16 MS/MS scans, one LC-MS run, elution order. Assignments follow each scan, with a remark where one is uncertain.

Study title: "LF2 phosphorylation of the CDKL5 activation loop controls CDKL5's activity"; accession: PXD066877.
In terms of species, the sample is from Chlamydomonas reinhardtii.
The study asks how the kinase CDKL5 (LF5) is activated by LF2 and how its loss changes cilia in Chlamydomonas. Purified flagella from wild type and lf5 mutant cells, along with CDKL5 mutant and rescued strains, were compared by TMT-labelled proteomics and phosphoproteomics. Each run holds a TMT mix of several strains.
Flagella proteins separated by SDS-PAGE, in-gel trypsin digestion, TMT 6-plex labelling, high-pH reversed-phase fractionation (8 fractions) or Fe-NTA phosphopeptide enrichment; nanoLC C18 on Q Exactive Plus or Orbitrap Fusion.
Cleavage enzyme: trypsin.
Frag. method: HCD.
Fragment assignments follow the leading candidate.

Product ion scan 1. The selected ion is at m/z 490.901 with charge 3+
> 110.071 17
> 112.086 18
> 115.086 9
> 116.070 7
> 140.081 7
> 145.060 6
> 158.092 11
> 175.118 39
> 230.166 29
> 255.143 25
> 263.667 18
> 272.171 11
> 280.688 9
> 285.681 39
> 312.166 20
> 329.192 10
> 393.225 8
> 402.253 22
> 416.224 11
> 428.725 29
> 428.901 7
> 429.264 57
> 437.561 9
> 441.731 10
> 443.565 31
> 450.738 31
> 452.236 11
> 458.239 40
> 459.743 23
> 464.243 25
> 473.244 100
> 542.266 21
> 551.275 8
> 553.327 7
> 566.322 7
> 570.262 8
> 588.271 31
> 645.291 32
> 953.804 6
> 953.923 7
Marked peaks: 175.118 is y1 +R; 272.171 is y2 +P; 329.192 is y3 +G; 416.224 is y4 +S; 473.244 is y5 +G; 588.271 is y6 +D; 645.291 is y7 +G; 158.092 is y1-17; 255.143 is y2-17; 312.166 is y3-17; 570.262 is y6-18; 285.681 is b3-98^2+; 393.225 is b6-98^2+; 450.738 is b7-98^2+; 551.275 is b10-98^2+; 458.239 is precursor-98^3+; 145.060 is int(GS); 112.086 is imm(R-17)
Rank 1: [TMT6plex]-RTT[Phospho]GTGDGSGPR (likely) or [TMT6plex]-RT[Phospho]TGTGDGSGPR (long shot)
These differ only in where the modification sits.

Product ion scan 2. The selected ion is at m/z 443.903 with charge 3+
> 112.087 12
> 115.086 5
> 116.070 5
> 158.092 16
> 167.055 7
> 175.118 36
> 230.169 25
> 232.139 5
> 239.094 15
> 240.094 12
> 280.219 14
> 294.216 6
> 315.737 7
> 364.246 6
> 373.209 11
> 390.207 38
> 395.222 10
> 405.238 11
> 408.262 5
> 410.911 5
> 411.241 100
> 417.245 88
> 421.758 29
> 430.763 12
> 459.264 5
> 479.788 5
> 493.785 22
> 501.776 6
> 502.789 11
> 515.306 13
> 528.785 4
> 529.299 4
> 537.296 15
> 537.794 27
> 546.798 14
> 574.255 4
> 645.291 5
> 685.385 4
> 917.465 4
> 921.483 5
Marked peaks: 175.118 is y1 +R; 390.207 is y4 +SGA; 294.216 is b1^2+ +[TMT6plex]-K[TMT6plex]; 158.092 is y1-17; 574.255 is y6-98; 645.291 is y7-98; 364.246 is b3-98^2+; 421.758 is b4-98^2+; 493.785 is b6-98^2+; 529.299 is b7-98^2+; 411.241 is precursor-98^3+; 112.087 is imm(R-17); 230.169 is whole tag
Rank 1: [TMT6plex]-K[TMT6plex]AS[Phospho]DSGAR (near certain)
Calculated monoisotopic mass: 1328.6855 Da; Matched intensity: 48%; Residues the ladder does not order: A2-D4, S5-A7

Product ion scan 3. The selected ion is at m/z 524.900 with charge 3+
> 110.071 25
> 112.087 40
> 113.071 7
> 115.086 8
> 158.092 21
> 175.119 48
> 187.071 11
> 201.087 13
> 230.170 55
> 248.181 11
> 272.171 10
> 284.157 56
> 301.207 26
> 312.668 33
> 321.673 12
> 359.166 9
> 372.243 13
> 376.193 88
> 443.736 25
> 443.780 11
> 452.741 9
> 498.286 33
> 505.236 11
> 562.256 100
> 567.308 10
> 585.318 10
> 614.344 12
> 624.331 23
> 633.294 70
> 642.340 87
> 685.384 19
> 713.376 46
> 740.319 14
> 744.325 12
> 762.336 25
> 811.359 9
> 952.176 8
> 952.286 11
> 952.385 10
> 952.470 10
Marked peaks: 175.119 is y1 +R; 376.193 is y4 +GGS; 505.236 is y5 +E; 562.256 is y6 +G; 633.294 is y7 +A; 762.336 is y8 +E; 301.207 is b1 +[TMT6plex]-A; 372.243 is b2 +A; 740.319 is b6; 811.359 is b7 +A; 158.092 is y1-17; 359.166 is y4-17; 744.325 is y8-18; 498.286 is b4-98; 585.318 is b5-98; 642.340 is b6-98; 713.376 is b7-98; 187.071 is int(GE); 201.087 is int(AE); 112.087 is imm(R-17); 230.170 is whole tag
Rank 1: [TMT6plex]-AAS[Phospho]GSGAEAGEGGSR (likely) or [TMT6plex]-AASGS[Phospho]GAEAGEGGSR (long shot)
These differ only in where the modification sits.

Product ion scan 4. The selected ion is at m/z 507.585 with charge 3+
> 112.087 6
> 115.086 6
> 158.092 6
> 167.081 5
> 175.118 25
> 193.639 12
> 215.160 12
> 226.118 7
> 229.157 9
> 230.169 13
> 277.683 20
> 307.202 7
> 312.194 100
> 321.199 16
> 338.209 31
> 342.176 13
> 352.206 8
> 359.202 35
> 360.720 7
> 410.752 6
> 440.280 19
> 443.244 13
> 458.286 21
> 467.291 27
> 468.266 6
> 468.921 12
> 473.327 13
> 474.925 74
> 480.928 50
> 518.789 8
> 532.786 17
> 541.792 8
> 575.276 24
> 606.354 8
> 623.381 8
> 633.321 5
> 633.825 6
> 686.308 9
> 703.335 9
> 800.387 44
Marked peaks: 175.118 is y1 +R; 359.202 is y3 +PS; 575.276 is y5 +SE; 703.335 is y6 +Q; 800.387 is y7 +P; 193.639 is b1^2+ +[TMT6plex]-R; 229.157 is b2^2+ +A; 277.683 is b3^2+ +P; 158.092 is y1-17; 342.176 is y3-17; 686.308 is y6-17; 440.280 is b2-17; 623.381 is b4-98; 312.194 is b4-98^2+; 360.720 is b5-98^2+; 468.266 is b7-98^2+; 532.786 is b8-98^2+; 474.925 is precursor-98^3+; 226.118 is int(PQ); 112.087 is imm(R-17); 230.169 is whole tag
Rank 1: [TMT6plex]-RAPS[Phospho]PQSEPSR (very likely)
Calculated monoisotopic mass: 1519.7347 Da; Matched intensity: 64%; Residues the ladder does not order: S7-E8, P9-S10

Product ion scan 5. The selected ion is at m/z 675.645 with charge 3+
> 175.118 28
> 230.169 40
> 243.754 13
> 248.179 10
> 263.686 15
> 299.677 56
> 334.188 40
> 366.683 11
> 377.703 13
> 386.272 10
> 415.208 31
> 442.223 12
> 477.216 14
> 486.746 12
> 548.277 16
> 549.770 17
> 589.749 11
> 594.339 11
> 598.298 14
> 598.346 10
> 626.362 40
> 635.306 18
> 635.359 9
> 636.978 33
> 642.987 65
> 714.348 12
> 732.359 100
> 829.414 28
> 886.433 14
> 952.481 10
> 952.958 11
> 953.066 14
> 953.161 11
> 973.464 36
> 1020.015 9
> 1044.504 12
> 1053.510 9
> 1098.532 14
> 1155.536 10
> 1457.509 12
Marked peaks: 175.118 is y1 +R; 548.277 is y6; 635.306 is y7 +S; 732.359 is y8 +P; 366.683 is y8^2+; 829.414 is y9 +P; 415.208 is y9^2+; 886.433 is y10 +G; 973.464 is y11 +S; 1044.504 is y12 +A; 386.272 is b1 +[TMT6plex]-R; 598.346 is b3 +PD; 299.677 is b3^2+; 714.348 is y8-18; 1155.536 is y13-18; 334.188 is b4-98^2+; 377.703 is b5-98^2+; 442.223 is b6-98^2+; 1098.532 is b9-98; 549.770 is b9-98^2+; 589.749 is b9-18^2+; 598.298 is b10-98^2+; 642.987 is precursor-98^3+; 230.169 is whole tag
Rank 1: [TMT6plex]-RPDS[Phospho]SEASGPPSGSASAR (very likely) or [TMT6plex]-RPDSS[Phospho]EASGPPSGSASAR (long shot)
These differ only in where the modification sits.
Calculated monoisotopic mass: 2023.9163 Da; Matched intensity: 73%; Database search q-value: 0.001; Residues the ladder does not order: P2-D3, S4-E6, G13-A17

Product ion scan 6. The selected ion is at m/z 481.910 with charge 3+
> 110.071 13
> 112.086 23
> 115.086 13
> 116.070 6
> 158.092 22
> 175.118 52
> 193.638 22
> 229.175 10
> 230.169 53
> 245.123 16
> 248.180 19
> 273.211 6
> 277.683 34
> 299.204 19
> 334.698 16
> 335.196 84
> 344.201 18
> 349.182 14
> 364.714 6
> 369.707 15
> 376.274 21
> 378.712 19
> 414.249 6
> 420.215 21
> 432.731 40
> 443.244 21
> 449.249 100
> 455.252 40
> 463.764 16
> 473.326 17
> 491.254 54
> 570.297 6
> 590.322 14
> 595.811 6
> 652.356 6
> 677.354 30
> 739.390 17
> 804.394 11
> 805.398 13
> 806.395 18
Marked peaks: 175.118 is y1 +R; 349.182 is y3 +SS; 420.215 is y4 +A; 491.254 is y5 +A; 590.322 is y6 +V; 677.354 is y7 +S; 193.638 is b1^2+ +[TMT6plex]-R; 158.092 is y1-17; 245.123 is y2-17; 277.683 is b3-98^2+; 335.196 is b4-98^2+; 378.712 is b5-98^2+; 463.764 is b7-98^2+; 449.249 is precursor-98^3+; 112.086 is imm(R-17); 230.169 is whole tag
Rank 1: [TMT6plex]-RVS[Phospho]DSVAASSR (near certain)
Calculated monoisotopic mass: 1442.7082 Da; Matched intensity: 61%; Residues the ladder does not order: V2-D4

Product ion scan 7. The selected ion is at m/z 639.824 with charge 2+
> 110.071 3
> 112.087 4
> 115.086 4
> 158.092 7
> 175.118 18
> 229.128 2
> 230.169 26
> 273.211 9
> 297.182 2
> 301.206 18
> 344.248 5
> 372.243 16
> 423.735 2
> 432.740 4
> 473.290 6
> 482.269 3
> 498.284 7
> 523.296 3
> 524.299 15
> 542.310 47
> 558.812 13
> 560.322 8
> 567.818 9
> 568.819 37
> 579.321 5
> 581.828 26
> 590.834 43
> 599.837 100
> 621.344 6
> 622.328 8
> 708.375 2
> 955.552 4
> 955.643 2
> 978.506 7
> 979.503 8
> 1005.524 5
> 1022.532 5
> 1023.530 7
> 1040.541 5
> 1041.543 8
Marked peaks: 175.118 is y1 +R; 301.206 is b1 +[TMT6plex]-A; 372.243 is b2 +A; 473.290 is b3 +T; 158.092 is y1-17; 229.128 is y2-17; 622.328 is y7-17; 708.375 is y8-98; 273.211 is a1; 344.248 is a2; 590.834 is precursor-98^2+; 112.087 is imm(R-17); 230.169 is whole tag
Rank 1: [TMT6plex]-AATS[Phospho]PPAGAAR (near certain)
Calculated monoisotopic mass: 1277.6332 Da; Matched intensity: 32%; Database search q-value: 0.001; Residues the ladder does not order: S4-A10

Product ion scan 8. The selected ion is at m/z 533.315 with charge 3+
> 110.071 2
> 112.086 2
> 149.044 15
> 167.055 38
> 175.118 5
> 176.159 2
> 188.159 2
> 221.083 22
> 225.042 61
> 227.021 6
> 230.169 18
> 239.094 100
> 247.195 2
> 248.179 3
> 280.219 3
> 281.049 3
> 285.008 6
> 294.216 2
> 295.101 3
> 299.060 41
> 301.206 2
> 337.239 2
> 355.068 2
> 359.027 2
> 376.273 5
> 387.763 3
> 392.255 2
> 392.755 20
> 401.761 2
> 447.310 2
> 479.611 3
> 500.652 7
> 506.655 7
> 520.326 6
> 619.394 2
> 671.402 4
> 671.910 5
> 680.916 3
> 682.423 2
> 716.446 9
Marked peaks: 376.273 is y1 +K[TMT6plex]; 520.326 is y3 +GS; 619.394 is y4 +V; 716.446 is y5 +P; 294.216 is b1^2+ +[TMT6plex]-K[TMT6plex]; 392.755 is b3-98^2+; 500.652 is precursor-98^3+; 230.169 is whole tag
Rank 1: [TMT6plex]-K[TMT6plex]NT[Phospho]PVGSK[TMT6plex] (very likely)
Calculated monoisotopic mass: 1596.9209 Da; Matched intensity: 16%; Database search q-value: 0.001; Residues the ladder does not order: N2-T3, G6-S7

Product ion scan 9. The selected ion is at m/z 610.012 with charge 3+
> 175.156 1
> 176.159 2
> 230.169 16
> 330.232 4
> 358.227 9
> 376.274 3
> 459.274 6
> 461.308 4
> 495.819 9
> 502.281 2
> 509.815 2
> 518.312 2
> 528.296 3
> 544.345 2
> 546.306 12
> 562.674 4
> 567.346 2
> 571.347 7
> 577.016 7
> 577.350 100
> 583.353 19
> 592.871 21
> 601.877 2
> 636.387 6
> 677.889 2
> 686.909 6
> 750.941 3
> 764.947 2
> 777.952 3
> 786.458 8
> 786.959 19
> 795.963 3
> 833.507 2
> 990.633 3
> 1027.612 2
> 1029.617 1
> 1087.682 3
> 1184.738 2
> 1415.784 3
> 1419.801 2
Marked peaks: 376.274 is y1 +K[TMT6plex]; 461.308 is y4^2+ +TSK[TMT6plex]; 358.227 is b1 +[TMT6plex]-Q; 459.274 is b2 +T; 546.306 is b3 +S; 990.633 is y5-98; 495.819 is y5-98^2+; 1087.682 is y6-98; 544.345 is y6-98^2+; 1184.738 is y7-98; 592.871 is y7-98^2+; 636.387 is y8-98^2+; 686.909 is y9-98^2+; 528.296 is b3-18; 677.889 is b9-98^2+; 330.232 is a1; 518.312 is a3; 577.350 is precursor-98^3+; 230.169 is whole tag
Rank 1: [TMT6plex]-QTSPPS[Phospho]TSK[TMT6plex]K[TMT6plex] (very likely) or [TMT6plex]-QTSPPST[Phospho]SK[TMT6plex]K[TMT6plex] (long shot) or [TMT6plex]-QTSPPSTS[Phospho]K[TMT6plex]K[TMT6plex] (long shot)
These differ only in where the modification sits.
Calculated monoisotopic mass: 1827.0112 Da; Matched intensity: 69%; Residues the ladder does not order: P4-S6, T7-K9

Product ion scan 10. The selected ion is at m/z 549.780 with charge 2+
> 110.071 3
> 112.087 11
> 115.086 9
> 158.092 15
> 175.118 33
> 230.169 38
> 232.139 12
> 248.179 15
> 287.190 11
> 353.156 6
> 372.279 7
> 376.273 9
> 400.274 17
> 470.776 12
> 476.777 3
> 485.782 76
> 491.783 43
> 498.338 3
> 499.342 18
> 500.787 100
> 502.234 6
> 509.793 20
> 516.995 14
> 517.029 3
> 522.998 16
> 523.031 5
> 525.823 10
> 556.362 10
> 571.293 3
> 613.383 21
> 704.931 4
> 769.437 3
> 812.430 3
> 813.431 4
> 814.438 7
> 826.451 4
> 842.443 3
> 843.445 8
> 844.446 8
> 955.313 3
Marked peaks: 175.118 is y1 +R; 232.139 is y2 +G; 287.190 is b1 +[TMT6plex]-G; 400.274 is b2 +L; 499.342 is b3 +V; 556.362 is b4 +G; 613.383 is b5 +G; 158.092 is y1-17; 502.234 is y6-98; 769.437 is b7-98; 826.451 is b8-98; 372.279 is a2; 500.787 is precursor-98^2+; 112.087 is imm(R-17); 230.169 is whole tag
Rank 1: [TMT6plex]-GLVGGSS[Phospho]GR (likely) or [TMT6plex]-GLVGGS[Phospho]SGR (long shot)
These differ only in where the modification sits.

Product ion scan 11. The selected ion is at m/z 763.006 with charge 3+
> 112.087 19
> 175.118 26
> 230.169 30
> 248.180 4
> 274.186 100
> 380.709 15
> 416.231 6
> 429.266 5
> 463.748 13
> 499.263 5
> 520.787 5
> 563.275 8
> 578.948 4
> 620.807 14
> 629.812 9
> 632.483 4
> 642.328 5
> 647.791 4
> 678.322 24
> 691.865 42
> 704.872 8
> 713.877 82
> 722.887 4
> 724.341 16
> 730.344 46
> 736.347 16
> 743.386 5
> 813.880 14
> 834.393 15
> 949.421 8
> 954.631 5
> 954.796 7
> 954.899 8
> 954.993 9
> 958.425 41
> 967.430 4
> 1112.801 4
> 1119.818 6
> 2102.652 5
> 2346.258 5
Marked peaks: 175.118 is y1 +R; 274.186 is y2 +V; 563.275 is y5 +SSD; 834.393 is y8 +VGD; 949.421 is y9 +D; 416.231 is b2 +[TMT6plex]-GE; 380.709 is b5^2+ +STR; 743.386 is b5-17; 463.748 is b7-98^2+; 499.263 is b8-98^2+; 620.807 is b11-98^2+; 678.322 is b12-98^2+; 813.880 is b15-98^2+; 958.425 is b18-98^2+; 730.344 is precursor-98^3+; 112.087 is imm(R-17); 230.169 is whole tag
Rank 1: [TMT6plex]-GESTRPS[Phospho]AAGDDVGDSSDVR (very likely)
Calculated monoisotopic mass: 2285.9964 Da; Matched intensity: 60%; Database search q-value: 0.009; Residues the ladder does not order: G1-E2, S3-R5, P6-D11, V13-D15, S16-D18

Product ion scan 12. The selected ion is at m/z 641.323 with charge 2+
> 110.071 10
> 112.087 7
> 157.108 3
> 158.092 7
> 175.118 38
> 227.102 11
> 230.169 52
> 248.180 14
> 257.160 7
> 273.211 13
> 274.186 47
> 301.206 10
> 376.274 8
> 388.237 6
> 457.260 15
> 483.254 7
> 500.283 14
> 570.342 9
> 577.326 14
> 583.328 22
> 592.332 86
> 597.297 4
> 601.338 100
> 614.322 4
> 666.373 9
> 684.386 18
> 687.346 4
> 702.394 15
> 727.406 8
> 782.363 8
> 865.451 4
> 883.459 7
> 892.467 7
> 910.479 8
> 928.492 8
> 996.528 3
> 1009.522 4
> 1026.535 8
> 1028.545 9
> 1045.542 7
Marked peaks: 175.118 is y1 +R; 274.186 is y2 +V; 500.283 is y4 +PE; 614.322 is y5 +N; 727.406 is y6 +L; 301.206 is b1 +[TMT6plex]-A; 388.237 is b2 +S; 782.363 is b5 +S[Phospho]LN; 157.108 is y1-18; 158.092 is y1-17; 257.160 is y2-17; 483.254 is y4-17; 597.297 is y5-17; 883.459 is y8-98; 457.260 is b3-98; 570.342 is b4-98; 684.386 is b5-98; 910.479 is b7-98; 273.211 is a1; 592.332 is precursor-98^2+; 227.102 is int(PE); 112.087 is imm(R-17); 230.169 is whole tag
Rank 1: [TMT6plex]-ASS[Phospho]LNPEVR (near certain)
Calculated monoisotopic mass: 1280.6329 Da; Matched intensity: 61%; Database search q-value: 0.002; Residues the ladder does not order: P6-E7

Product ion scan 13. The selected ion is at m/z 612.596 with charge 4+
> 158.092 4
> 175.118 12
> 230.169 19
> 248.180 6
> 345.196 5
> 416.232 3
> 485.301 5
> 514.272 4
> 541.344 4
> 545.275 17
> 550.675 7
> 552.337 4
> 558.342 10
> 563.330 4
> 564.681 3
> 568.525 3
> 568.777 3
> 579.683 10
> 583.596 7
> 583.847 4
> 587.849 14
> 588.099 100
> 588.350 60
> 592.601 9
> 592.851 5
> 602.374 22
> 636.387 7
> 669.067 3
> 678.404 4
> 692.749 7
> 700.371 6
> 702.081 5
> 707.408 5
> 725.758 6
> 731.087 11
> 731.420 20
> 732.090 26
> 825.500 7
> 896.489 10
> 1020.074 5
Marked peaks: 175.118 is y1 +R; 345.196 is b1 +[TMT6plex]-D; 416.232 is b2 +A; 545.275 is b3 +E; 485.301 is b7^3+; 550.675 is b9^3+ +PV; 579.683 is b10^3+ +S; 636.387 is b12^3+ +VA; 158.092 is y1-17; 514.272 is y6-98; 700.371 is y8-98; 896.489 is y10-98; 588.099 is precursor-98^4+; 230.169 is whole tag; 588.350 is precursor-98^4+ 13C
Rank 1: [TMT6plex]-DAEPPK[TMT6plex]K[TMT6plex]PVSVAGS[Phospho]AAR (very likely) or [TMT6plex]-DAEPPK[TMT6plex]K[TMT6plex]PVS[Phospho]VAGSAAR (long shot)
These differ only in where the modification sits.
Calculated monoisotopic mass: 2446.3554 Da; Matched intensity: 58%; Residues the ladder does not order: P4-K7, P8-V9, V11-A12, G13-A16

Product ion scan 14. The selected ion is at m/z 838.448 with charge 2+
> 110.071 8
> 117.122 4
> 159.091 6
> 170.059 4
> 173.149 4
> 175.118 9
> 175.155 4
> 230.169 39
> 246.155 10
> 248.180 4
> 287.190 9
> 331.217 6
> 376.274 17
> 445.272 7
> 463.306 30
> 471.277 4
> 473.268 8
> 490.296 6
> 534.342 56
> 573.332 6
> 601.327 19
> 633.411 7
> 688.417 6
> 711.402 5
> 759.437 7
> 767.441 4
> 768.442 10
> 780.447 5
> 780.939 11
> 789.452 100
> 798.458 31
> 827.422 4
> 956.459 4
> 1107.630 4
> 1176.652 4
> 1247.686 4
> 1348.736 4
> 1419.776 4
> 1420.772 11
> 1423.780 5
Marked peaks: 175.118 is y1 +R; 246.155 is y2 +A; 1107.630 is y7; 331.217 is b1 +[TMT6plex]-T; 1176.652 is y8-98; 1247.686 is y9-98; 471.277 is b3-98; 789.452 is precursor-98^2+; 230.169 is whole tag
Rank 1: [TMT6plex]-TAS[Phospho]FVK[TMT6plex]EEAR (near certain)
Calculated monoisotopic mass: 1674.8748 Da; Matched intensity: 37%; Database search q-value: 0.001; Residues the ladder does not order: A2-S3, F4-E8

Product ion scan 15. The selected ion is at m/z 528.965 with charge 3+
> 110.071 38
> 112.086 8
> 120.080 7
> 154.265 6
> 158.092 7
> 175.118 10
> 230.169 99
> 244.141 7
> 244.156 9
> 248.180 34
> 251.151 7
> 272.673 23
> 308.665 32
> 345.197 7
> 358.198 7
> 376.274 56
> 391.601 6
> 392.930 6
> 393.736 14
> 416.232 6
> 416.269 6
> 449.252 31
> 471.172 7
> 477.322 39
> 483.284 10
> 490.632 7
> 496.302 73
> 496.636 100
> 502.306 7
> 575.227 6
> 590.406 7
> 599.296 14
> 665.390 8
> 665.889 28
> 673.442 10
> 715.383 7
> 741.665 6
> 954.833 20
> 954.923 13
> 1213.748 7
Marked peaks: 376.274 is y1 +K[TMT6plex]; 477.322 is y2 +T; 590.406 is y3 +L; 345.197 is b1 +[TMT6plex]-D; 251.151 is b2^2+ +R; 308.665 is b3^2+ +D; 715.383 is b4 +V; 358.198 is b4^2+; 673.442 is y4-98; 483.284 is b2-18; 599.296 is b3-17; 449.252 is b6-98^2+; 496.302 is precursor-98^3+; 112.086 is imm(R-17); 230.169 is whole tag; 496.636 is precursor-98^3+ 13C
Rank 1: [TMT6plex]-DRDVVT[Phospho]LTK[TMT6plex] (near certain)
Calculated monoisotopic mass: 1583.8690 Da; Matched intensity: 64%; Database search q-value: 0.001; Residues the ladder does not order: V5-T6

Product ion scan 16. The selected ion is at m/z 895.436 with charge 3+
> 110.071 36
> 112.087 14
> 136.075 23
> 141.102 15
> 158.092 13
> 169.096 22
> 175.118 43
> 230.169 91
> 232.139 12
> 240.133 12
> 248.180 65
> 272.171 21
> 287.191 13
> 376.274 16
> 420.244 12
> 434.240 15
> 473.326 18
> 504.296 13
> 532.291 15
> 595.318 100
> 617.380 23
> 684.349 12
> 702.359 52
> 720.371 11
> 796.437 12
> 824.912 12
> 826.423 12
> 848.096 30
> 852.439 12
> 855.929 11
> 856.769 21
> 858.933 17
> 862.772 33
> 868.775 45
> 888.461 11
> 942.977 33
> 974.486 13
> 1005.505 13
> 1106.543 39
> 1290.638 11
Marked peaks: 175.118 is y1 +R; 232.139 is y2 +G; 595.318 is y5 +TYV; 1106.543 is y10; 858.933 is y17^2+; 942.977 is y19^2+ +PA; 287.191 is b1 +[TMT6plex]-G; 532.291 is b4 +SGT; 158.092 is y1-17; 702.359 is b6-98; 504.296 is a4; 862.772 is precursor-98^3+; 240.133 is int(APA); 112.087 is imm(R-17); 136.075 is imm(Y); 230.169 is whole tag
Rank 1: [TMT6plex]-GSGTTS[Phospho]PAPAAGTGRPDLADTYVGR (likely) or [TMT6plex]-GSGTT[Phospho]SPAPAAGTGRPDLADTYVGR (long shot) or [TMT6plex]-GSGTTSPAPAAGT[Phospho]GRPDLADTYVGR (long shot)
These differ only in where the modification sits.